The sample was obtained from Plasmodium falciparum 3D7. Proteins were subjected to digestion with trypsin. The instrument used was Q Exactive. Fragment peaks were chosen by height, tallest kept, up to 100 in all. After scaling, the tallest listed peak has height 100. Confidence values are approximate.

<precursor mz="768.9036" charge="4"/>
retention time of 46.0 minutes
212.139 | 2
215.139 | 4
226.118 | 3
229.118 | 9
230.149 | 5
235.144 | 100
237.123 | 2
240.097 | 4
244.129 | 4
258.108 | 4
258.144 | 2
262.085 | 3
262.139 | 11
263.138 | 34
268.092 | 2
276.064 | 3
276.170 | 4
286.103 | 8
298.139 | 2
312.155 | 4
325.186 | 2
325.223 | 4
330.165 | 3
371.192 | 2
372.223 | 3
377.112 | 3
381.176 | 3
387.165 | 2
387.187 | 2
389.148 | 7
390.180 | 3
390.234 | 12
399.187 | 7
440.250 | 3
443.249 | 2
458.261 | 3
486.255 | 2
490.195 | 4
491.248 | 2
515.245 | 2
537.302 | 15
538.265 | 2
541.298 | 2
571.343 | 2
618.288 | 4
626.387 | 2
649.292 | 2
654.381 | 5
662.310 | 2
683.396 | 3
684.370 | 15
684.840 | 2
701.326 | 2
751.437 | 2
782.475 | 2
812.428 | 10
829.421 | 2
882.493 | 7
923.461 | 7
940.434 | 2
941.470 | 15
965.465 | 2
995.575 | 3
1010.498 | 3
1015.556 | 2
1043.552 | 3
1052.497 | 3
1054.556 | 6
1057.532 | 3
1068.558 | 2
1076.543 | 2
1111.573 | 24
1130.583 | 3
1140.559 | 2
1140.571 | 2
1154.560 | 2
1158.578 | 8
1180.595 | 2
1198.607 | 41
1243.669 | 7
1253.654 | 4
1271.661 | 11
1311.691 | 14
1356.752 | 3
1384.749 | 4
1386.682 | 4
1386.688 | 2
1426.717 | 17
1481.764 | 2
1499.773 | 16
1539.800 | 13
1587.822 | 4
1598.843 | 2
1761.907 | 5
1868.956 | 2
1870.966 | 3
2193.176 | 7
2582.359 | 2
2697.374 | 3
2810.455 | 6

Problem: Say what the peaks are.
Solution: 212.139: TK-H2O internal; 215.139: TI internal; 229.118: LD internal; 230.149: TK internal; 235.144: a2; 240.097: EQ-H2O internal; 244.129: y2-H2O; 258.108: EQ internal; 258.144: ISG internal; 262.085: C[Carbamidomethyl]T internal; 262.139: y2; 263.138: b2; 276.064: DC[Carbamidomethyl] internal; 276.170: FK internal; 312.155: DTI-H2O internal; 325.223: KPV internal; 330.165: DTI internal; 371.192: LEQ internal; 372.223: y3-H2O; 377.112: DC[Carbamidomethyl]T internal; 387.187: SGLE internal; 389.148: LDC[Carbamidomethyl] internal; 390.180: C[Carbamidomethyl]TK internal; 390.234: y3; 440.250: PVKD internal; 443.249: DTIL internal; 458.261: KDTI internal; 490.195: LDC[Carbamidomethyl]T internal; 491.248: b4; 537.302: y4; 538.265: FFKD internal; 541.298: PVKDT internal; 654.381: PVKDTI internal; 684.370: y5; 812.428: y6; 923.461: y7-H2O; 941.470: y7; 1054.556: y8; 1076.543: b9; 1111.573: y9; 1180.595: y10-H2O; 1198.607: y10; 1311.691: y11; 1426.717: y12; 1539.800: y13; 1761.907: b15; 1868.956: y16; 2193.176: y19; 2582.359: y22; 2697.374: y23; 2810.455: y24

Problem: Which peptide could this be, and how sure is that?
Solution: YVLDC[Carbamidomethyl]TKPVKDTILDISGLEQFFKDK (99%)

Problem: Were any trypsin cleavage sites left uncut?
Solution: 2 missed: after K10 and K24.

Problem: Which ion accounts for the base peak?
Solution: The peak at m/z 235.144 is assigned to a2, which represents the first 2 residues (YV), charge 1+, minus CO.